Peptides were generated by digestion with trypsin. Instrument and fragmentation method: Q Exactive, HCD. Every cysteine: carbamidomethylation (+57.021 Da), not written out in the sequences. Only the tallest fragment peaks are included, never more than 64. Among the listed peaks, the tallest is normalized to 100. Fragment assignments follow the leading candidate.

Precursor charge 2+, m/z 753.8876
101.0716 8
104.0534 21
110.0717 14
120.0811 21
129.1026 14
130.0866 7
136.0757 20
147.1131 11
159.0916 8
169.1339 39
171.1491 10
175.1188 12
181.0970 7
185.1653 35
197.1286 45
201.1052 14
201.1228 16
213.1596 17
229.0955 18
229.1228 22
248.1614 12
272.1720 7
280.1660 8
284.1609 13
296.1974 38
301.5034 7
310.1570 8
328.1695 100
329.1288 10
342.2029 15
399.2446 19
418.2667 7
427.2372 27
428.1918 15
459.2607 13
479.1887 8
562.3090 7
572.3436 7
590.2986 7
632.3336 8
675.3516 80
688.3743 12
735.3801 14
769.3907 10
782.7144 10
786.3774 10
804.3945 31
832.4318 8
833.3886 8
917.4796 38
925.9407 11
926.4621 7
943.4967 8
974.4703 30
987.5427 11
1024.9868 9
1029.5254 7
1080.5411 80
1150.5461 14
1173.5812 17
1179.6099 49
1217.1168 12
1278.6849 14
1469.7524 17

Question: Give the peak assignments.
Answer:
* 147.1131 = y1 +K
* 248.1614 = y2 +T
* 418.2667 = y4 +AV
* 675.3516 = y6 +PC
* 804.3945 = y7 +E
* 917.4796 = y8 +L
* 1080.5411 = y9 +Y
* 1179.6099 = y10 +V
* 1278.6849 = y11 +V
* 688.3743 = y12++ +P
* 328.1695 = b3 +MPV
* 427.2372 = b4 +V
* 590.2986 = b5 +Y
* 832.4318 = b7 +LE
* 129.1026 = y1-H2O
* 130.0866 = y1-NH3
* 786.3774 = y7-H2O
* 310.1570 = b3-H2O
* 201.1052 = a2
* 399.2446 = a4
* 562.3090 = a5
* 169.1339 = internal PV-CO
* 197.1286 = internal PV
* 201.1228 = internal VT
* 296.1974 = internal PVV
* 329.1288 = internal PCA
* 459.2607 = internal PVVY
* 572.3436 = internal PVVYL
* 104.0534 = M immonium
* 136.0757 = Y immonium

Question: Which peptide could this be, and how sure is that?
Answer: MPVVYLEPCAVTK - 99%